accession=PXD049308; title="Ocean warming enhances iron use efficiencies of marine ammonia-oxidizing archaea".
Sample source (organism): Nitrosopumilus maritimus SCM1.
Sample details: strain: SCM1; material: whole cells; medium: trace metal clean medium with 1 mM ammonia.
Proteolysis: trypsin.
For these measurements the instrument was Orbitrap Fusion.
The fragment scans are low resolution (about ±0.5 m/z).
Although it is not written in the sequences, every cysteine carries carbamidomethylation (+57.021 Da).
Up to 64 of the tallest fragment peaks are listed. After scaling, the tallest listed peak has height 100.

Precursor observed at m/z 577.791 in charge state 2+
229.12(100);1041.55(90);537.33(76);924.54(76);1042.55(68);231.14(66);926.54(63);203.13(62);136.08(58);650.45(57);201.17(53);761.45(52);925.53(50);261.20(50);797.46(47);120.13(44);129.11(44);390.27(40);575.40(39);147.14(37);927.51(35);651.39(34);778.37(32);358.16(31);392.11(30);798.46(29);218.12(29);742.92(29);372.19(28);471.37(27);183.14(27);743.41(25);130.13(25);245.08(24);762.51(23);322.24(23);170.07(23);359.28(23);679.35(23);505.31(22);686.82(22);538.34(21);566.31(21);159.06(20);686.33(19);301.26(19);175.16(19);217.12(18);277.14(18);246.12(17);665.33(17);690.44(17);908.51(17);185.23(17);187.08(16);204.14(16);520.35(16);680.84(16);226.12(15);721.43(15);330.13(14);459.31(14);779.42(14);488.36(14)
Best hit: IDEFLFENK (0.99)
PTMs: none
Bond coverage: 8 of 8
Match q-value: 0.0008
Taxon: Nitrosopumilus maritimus
Measured neutral mass: 1153.567 Da
Order taken from the database: none
Fragment matches:
229.12(100) b_2;1041.55(90) y_8;537.33(76) y_4;924.54(76) n/a;1042.55(68) y_8 isotope;231.14(66) n/a;926.54(63) y_7;203.13(62) n/a;136.08(58) n/a;650.45(57) y_5;201.17(53) a_2;761.45(52) n/a;925.53(50) n/a;261.20(50) y_2;797.46(47) y_6;120.13(44) imm F;129.11(44) y_1-H2O;390.27(40) y_3;575.40(39) n/a;147.14(37) y_1;927.51(35) y_7 isotope;651.39(34) n/a;778.37(32) n/a;358.16(31) b_3;392.11(30) n/a;798.46(29) y_6 isotope;218.12(29) n/a;742.92(29) n/a;372.19(28) y_3-H2O;471.37(27) n/a;183.14(27) n/a;743.41(25) n/a;130.13(25) n/a;245.08(24) n/a;762.51(23) n/a;322.24(23) n/a;170.07(23) n/a;359.28(23) n/a;679.35(23) n/a;505.31(22) b_4;686.82(22) n/a;538.34(21) y_4 isotope;566.31(21) n/a;159.06(20) n/a;686.33(19) n/a;301.26(19) n/a;175.16(19) n/a;217.12(18) n/a;277.14(18) n/a;246.12(17) n/a;665.33(17) n/a;690.44(17) n/a;908.51(17) y_7-H2O;185.23(17) n/a;187.08(16) n/a;204.14(16) n/a;520.35(16) n/a;680.84(16) n/a;226.12(15) n/a;721.43(15) n/a;330.13(14) a_3;459.31(14) n/a;779.42(14) n/a;488.36(14) n/a